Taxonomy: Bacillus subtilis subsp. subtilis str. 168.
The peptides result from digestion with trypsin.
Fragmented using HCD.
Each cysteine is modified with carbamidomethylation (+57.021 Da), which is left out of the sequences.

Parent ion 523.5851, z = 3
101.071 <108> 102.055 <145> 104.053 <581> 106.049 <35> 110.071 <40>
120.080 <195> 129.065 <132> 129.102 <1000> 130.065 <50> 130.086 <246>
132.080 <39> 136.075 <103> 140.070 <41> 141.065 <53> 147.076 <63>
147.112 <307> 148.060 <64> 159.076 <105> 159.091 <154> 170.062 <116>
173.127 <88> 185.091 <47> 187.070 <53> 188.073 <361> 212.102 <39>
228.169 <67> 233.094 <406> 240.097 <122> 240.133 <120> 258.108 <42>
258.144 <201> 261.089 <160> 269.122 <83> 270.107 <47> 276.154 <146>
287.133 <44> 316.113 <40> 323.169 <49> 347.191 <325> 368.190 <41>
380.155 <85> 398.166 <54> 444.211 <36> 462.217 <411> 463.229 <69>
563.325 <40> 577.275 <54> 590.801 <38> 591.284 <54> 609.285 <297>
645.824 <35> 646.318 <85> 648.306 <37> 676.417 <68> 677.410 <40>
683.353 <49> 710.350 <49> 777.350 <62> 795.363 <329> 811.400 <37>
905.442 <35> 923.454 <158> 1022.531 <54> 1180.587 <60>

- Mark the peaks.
  Q immonium (101.071), E immonium (102.055), M immonium (104.053), F immonium (120.080), y1-H2O (129.102), y1-NH3 (130.086), int GT-H2O (141.065), y1 (147.112), int GT (159.076), W immonium (159.091), int N[Deamidated]A (187.070), int VK (228.169), a2 (233.094), int EQ-H2O (240.097), int EQ (258.108), y2-H2O (258.144), b2 (261.089), int QGT-H2O (269.122), y2 (276.154), int QGT (287.133), int N[Deamidated]AE (316.113), y3 (347.191), y4-H2O (444.211), y4 (462.217), int KWFN[Deamidated] (577.275), y10++ (590.801), y5 (609.285), y11-H2O++ (645.824), y11-NH3++ (646.318), y12-H2O++ (710.350), y6-H2O (777.350), y6 (795.363), y7-H2O (905.442), y7 (923.454), y8 (1022.531), y10 (1180.587)

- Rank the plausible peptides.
  1. MEQGTVKWFN[Deamidated]AEK (prob. 0.99)

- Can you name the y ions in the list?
  y1, y2, y3, y4, y5, y6, y7, y8 and y10.

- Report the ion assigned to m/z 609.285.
  The peak at m/z 609.285 comes from y5, that is, the last 5 residues (FNAEK), charge 1+.

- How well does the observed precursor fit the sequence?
  Against the calculated m/z of 523.5853, the error is -0.4 ppm.

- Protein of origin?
  Cold shock protein CspC (cspC, P39158), residues 1 to 13.